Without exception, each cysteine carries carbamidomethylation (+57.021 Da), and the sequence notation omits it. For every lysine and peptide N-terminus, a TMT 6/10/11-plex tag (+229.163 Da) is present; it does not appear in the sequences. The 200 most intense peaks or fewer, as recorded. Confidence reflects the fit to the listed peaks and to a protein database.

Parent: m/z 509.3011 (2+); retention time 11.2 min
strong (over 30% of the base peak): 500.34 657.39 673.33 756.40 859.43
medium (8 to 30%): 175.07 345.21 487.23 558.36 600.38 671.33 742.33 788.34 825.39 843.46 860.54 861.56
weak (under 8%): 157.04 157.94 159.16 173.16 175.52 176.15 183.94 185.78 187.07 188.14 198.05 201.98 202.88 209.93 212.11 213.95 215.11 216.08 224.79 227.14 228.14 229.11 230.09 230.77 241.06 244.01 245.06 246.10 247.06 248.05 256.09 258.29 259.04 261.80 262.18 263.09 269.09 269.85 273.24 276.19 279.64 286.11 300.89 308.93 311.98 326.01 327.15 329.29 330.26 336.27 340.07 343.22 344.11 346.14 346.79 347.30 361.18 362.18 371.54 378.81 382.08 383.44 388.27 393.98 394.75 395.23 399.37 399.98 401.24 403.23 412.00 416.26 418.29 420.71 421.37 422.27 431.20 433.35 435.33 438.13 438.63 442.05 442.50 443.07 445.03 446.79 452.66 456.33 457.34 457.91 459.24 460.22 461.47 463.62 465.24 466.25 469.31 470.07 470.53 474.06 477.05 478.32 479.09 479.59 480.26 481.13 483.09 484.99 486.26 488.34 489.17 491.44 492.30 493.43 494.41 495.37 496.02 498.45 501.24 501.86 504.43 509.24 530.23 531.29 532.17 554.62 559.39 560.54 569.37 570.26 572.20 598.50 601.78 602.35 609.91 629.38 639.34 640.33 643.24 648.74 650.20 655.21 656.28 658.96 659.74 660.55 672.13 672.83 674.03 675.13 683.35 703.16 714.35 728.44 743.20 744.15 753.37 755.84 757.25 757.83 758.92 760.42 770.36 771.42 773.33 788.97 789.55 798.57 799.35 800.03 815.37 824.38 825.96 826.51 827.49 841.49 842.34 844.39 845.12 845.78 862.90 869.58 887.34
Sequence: DAAIAATR
ID confidence: firm
Modifications: only the fixed ones; Theoretical neutral mass: 1016.5817 Da; Mass error: +5.8 ppm; Explained intensity: 39%; Backbone bonds with an ion: 7 of 7; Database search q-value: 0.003; Organism: Escherichia coli; Neutral mass: 1016.588 Da
Annotated peaks: 175.07 y1, 259.04 y2-NH3, 345.21 b1, 416.26 b2, 418.29 y4, 459.24 a3, 487.23 b3, 488.34 b3 13C, 500.34 p-H2O²⁺, 531.29 y5, 532.17 y5 13C, 600.38 b4, 602.35 y6, 656.28 y7-NH3, 671.33 b5, 672.13 b5 13C, 673.33 y7, 742.33 b6, 743.20 b6 13C, 825.39 b7-H2O, 843.46 b7, 844.39 b7 13C

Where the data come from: The sample was obtained from Escherichia coli. Sample conditions: strain: DH5-alpha; material: cell lysate digest; medium: LB broth. Proteins were subjected to digestion with trypsin. MS/MS on Orbitrap Fusion, fragmentation by CID. Fragment m/z values are accurate only to about 0.5.